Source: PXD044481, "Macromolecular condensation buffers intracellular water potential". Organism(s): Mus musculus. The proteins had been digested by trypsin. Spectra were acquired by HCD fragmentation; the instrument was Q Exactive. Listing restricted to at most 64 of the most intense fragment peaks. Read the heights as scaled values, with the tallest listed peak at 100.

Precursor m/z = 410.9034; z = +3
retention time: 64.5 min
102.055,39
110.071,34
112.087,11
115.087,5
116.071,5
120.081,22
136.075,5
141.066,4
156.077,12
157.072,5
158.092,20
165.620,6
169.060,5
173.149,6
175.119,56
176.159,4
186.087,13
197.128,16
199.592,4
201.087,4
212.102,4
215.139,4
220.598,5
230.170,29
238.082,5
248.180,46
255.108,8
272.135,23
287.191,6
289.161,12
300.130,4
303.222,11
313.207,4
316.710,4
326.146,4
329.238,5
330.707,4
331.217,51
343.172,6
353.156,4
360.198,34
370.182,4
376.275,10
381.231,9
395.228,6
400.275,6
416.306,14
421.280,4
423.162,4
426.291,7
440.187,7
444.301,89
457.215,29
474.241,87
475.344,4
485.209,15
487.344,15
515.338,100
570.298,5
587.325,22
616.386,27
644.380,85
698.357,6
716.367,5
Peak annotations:
y1: 175.12
y2: 289.16
y3: 360.20
y4: 474.24
y5: 587.33
y6: 716.37
b1: 331.22
b2: 444.30
b3: 515.34
b4: 644.38
y1-NH3: 158.09
y2-NH3: 272.14
y3-NH3: 343.17
y4-NH3: 457.22
y5-NH3: 570.30
y6-H2O: 698.36
b2-H2O: 426.29
a1: 303.22
a2: 416.31
a3: 487.34
a4: 616.39
internal NA: 186.09
internal AE: 201.09
internal NAN: 300.13
imm(E): 102.06
imm(R-NH3): 112.09
intact tag: 230.17
Candidate: (+229.16)-TLAEINANR
Reliability: very strong, 99%
Lower-ranked matches: -
PTMs: a TMT 6/10/11-plex tag on the N-terminus | Monoisotopic mass: 1229.6931 Da | Matched intensity: 73% | Backbone bonds with an ion: 8 of 8 | Protein match: Cytoplasmic dynein 1 intermediate chain 2 (Dync1i2, O88487) | Position in protein: 591-599 | Species: Mus musculus | Precursor neutral mass: 1229.688 Da